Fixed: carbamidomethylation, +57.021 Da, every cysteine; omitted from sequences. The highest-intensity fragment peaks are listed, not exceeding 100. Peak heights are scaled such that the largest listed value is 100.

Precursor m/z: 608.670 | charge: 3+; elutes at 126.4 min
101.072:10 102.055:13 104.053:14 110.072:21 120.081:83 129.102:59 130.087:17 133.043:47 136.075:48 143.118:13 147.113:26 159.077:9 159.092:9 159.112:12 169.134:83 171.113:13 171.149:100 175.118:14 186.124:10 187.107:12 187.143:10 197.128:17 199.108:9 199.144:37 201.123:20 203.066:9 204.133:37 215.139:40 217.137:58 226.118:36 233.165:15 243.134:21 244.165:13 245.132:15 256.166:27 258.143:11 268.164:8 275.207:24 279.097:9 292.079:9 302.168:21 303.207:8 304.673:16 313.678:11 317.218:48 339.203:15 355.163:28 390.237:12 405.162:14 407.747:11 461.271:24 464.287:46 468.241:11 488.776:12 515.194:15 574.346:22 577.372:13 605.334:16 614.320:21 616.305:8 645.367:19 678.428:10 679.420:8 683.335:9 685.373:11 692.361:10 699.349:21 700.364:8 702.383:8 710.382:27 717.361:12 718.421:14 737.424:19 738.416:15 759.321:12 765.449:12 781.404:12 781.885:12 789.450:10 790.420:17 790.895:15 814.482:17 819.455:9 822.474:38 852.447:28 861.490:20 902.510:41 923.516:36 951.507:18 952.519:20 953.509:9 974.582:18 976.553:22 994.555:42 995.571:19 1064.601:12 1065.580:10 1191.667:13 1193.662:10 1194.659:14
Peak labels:
a2	171.149
Imm-F	120.081
y1-18	129.102
y3	317.218
Imm-C(cam)	133.043
y4	464.287
y10	994.555
y8	822.474
b2	199.144
y2	204.133
y9	923.516
b3	256.166
y1	147.113
y10-18	976.553
b7-18	699.349
internal-STI	302.168
y1-17	130.087
y5	577.372
y12-17	1191.667
y2-17	187.107
y7	765.449
y10-18(2+)	488.776
b7	717.361
y3(2+)	159.112
internal-GLS	258.143
y2-18	186.124
y6	678.428
b6	616.305
Candidate: VVGLSCTLATGSTIFLGK - very strong, 99%
Modified residues: only the fixed ones
Chemical formula: C81H138N20O25S
Calculated mass: 1822.9863 Da
Cleavages seen: 14 of 17
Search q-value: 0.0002
Measured neutral mass: 1822.988 Da
Further peaks fit a co-eluting peptide: LMCPQEIVDYIADKK (3+), giving b2 245.132, y2 275.207, y3 390.237, b3 405.162, y4 461.271, y7 852.447, y8 951.507, y9 1064.601

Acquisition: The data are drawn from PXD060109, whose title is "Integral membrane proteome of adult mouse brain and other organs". The material is from Mus musculus. Digestion was done with trypsin.